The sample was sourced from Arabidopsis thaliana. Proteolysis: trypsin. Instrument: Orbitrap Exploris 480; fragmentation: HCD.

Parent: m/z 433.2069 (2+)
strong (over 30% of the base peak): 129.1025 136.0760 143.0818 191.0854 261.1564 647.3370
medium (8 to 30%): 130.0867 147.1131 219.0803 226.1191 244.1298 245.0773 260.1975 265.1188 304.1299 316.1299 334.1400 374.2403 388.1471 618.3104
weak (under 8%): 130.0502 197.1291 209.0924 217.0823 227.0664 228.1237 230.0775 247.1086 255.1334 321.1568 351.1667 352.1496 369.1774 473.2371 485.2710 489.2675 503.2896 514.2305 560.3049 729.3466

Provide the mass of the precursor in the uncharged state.
864.399 Da = 2 × (m/z − 1.00728).

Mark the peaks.
129.1025 = y1-H2O; 130.0867 = y1-NH3; 147.1131 = y1; 191.0854 = a2; 219.0803 = b2; 260.1975 = y2; 388.1471 = internal SAND; 489.2675 = y4; 560.3049 = y5; 647.3370 = y6

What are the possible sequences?
SMSANDIK - 0.99

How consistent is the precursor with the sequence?
The m/z should be 433.2078 in theory, so the error is -2.2 ppm.

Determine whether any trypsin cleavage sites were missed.
There are none.

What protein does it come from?
Elongation factor P (EF-P) family protein (At3g08740, A0A654F590), residues 52 to 59; the same sequence is also encoded elsewhere (other genes: 2).